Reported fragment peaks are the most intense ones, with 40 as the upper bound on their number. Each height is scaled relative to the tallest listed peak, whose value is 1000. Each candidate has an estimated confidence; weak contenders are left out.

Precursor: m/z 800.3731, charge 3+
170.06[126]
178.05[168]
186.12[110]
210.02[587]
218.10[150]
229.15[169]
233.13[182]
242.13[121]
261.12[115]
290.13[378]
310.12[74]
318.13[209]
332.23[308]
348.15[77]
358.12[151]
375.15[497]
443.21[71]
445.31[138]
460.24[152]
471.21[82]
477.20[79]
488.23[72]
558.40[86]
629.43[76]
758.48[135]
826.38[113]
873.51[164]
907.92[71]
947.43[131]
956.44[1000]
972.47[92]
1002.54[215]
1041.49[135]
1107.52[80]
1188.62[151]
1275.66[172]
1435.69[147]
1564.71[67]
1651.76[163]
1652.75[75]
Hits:
- WMGLPYSEC[Carbamidomethyl]SWEDEALIGKK - 99%
PTMs: carbamidomethylation on C9
Error: +0.0 ppm
Matched intensity: 74%
Bonds covered: 16 of 19
Protein: Chromodomain-helicase-DNA-binding protein 2 (Chd2, E9PZM4)
Position in protein: 417-436
Species: Mus musculus
Neutral mass: 2398.097 Da
Residues whose order the peaks leave open: W1-M2, G18-K20
Assigned peaks:
int GK 186.12
int PY-CO 233.13
int PY 261.12
a2 290.13
b2 318.13
y3 332.23
int PYS 348.15
b3 375.15
y4 445.31
a4 460.24
int PYSE 477.20
b4 488.23
y5 558.40
y6 629.43
y7 758.48
y14^2+ 826.38
y8 873.51
y15^2+ 907.92
y16-H2O^2+ 947.43
y16^2+ 956.44
y9 1002.54
y18^2+ 1041.49
y10 1188.62
y11 1275.66
y12 1435.69
y13 1564.71
y14 1651.76
y14 iso1 1652.75

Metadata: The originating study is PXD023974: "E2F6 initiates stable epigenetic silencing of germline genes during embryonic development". Organism(s): Mus musculus. The sample: strain: E14TG2a embryonic stem cells; material: nuclear extract; genotype: 3xHA-E2F6 expressing; treatment: anti-HA immunoprecipitation. The mass spectrometer used for acquisition was Q Exactive Plus.